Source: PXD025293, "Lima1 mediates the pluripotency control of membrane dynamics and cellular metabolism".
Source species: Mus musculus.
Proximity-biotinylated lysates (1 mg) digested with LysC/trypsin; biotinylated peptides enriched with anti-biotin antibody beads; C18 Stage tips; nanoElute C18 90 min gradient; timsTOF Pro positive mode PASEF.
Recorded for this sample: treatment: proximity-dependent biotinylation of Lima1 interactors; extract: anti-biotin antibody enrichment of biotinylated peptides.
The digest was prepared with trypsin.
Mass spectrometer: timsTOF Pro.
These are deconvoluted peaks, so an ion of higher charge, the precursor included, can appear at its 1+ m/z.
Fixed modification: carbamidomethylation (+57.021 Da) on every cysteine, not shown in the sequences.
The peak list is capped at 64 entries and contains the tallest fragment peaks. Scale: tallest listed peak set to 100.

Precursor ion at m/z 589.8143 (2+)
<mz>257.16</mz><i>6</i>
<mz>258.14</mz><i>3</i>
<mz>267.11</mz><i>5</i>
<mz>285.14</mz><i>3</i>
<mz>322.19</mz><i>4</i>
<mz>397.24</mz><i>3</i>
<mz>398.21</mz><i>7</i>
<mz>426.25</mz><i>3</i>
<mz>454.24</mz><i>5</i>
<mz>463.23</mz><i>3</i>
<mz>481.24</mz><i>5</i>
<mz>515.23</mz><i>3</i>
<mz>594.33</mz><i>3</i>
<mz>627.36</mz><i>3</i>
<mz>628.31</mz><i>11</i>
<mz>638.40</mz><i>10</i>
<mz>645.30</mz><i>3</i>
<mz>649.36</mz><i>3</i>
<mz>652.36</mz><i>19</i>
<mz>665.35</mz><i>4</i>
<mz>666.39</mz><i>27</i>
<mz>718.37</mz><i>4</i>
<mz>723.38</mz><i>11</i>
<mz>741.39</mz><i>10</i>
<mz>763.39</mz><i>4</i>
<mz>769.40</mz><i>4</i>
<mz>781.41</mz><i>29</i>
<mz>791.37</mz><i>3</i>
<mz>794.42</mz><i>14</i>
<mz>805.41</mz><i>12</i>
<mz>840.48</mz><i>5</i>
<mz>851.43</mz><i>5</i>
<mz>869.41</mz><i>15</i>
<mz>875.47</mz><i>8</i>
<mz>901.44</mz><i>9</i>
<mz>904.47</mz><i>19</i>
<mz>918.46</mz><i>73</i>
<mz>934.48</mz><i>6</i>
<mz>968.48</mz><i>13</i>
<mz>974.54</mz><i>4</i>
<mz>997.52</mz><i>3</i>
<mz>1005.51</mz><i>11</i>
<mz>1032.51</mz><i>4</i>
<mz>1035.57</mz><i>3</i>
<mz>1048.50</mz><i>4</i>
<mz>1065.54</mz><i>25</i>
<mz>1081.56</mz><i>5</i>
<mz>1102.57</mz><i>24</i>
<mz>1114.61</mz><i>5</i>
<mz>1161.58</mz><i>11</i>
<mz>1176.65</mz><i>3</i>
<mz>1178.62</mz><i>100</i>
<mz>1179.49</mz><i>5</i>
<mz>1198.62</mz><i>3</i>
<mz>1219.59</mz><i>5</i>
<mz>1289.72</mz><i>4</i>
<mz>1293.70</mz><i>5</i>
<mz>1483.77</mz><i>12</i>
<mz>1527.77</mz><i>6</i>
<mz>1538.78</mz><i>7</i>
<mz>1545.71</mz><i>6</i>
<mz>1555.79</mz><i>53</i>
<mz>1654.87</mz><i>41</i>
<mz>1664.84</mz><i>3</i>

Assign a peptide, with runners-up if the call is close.
1. LFHETLYQK (0.99)

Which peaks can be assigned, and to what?
y5 652.36 | y6 781.41 | y7 918.46 | y8 1065.54 | b3 398.21 | b5 628.31 | b6 741.39 | b8 1032.51 | y2-H2O 257.16 | y2-NH3 258.14 | y6-H2O 763.39 | y7-NH3 901.44 | y8-NH3 1048.50 | b6-H2O 723.38 | prec 1178.62 | internal HETL 481.24

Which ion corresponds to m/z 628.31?
m/z 628.31 is assigned as b5, that is, the first 5 residues (LFHET), charge 1+.

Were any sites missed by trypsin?
Zero missed sites.

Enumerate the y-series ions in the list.
y5, y6, y7 and y8.

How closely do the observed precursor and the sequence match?
Since the calculated m/z is 589.8139, the error works out to +0.8 ppm.